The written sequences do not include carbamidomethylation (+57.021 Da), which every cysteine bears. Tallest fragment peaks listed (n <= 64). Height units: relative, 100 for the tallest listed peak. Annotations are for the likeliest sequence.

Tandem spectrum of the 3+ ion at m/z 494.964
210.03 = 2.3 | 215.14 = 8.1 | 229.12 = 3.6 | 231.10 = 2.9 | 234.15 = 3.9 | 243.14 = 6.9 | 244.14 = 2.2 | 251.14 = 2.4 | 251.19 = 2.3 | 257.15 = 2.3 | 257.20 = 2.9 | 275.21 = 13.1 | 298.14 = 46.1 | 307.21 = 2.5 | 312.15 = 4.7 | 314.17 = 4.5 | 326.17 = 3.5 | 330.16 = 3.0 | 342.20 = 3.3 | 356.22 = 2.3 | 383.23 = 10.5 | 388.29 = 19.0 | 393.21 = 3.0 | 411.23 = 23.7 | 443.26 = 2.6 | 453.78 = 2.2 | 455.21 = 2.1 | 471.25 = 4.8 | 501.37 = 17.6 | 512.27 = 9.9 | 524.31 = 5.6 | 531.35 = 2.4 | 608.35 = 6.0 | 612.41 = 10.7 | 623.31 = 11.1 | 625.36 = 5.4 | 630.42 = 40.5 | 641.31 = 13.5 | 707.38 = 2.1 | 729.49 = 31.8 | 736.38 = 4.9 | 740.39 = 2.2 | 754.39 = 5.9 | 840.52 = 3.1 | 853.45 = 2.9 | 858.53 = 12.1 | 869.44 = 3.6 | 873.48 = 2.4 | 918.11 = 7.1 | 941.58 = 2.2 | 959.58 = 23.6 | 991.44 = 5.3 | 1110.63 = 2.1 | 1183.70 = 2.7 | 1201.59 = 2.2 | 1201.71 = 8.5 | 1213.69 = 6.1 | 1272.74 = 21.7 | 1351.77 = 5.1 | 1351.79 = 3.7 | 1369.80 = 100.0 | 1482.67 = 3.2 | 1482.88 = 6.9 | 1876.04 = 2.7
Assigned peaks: 275.21 (y2+ +KK), 388.29 (y3+ +L), 501.37 (y4+ +L), 251.19 (y4++), 630.42 (y5+ +E), 729.49 (y6+ +V), 858.53 (y7+ +E), 959.58 (y8+ +T), 1201.71 (y10+ +EI), 1272.74 (y11+ +A), 1369.80 (y12+ +P), 411.23 (b4+), 524.31 (b5+ +I), 625.36 (b6+ +T), 754.39 (b7+ +E), 612.41 (y5-H2O+), 840.52 (y7-H2O+), 941.58 (y8-H2O+), 1183.70 (y10-H2O+), 1351.79 (y12-H2O+), 736.38 (b7-H2O+), 383.23 (a4+), 1482.88 (p+), 298.14 (int(PAE)), 314.17 (int(AEI)), 342.20 (int(VEL)), 356.22 (int(ELL)), 471.25 (int(EVEL)), 512.27 (int(PAEIT)), 641.31 (int(PAEITE))
Best hit: LPAEITEVELLKK
Reliability: secure
Modifications: none | Bond coverage: 11 of 12 | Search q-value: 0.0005 | Observed mass: 1481.870 Da | Order not shown by the fragments: none

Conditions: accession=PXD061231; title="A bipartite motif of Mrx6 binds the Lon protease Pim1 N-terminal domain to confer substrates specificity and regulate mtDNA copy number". Species of origin: Saccharomyces cerevisiae. The sample: material: mitochondria. Digest: trypsin. Analysis was carried out on impact II. The peak lists were processed by MaxQuant, which moves fragments of known charge to their 1+ m/z.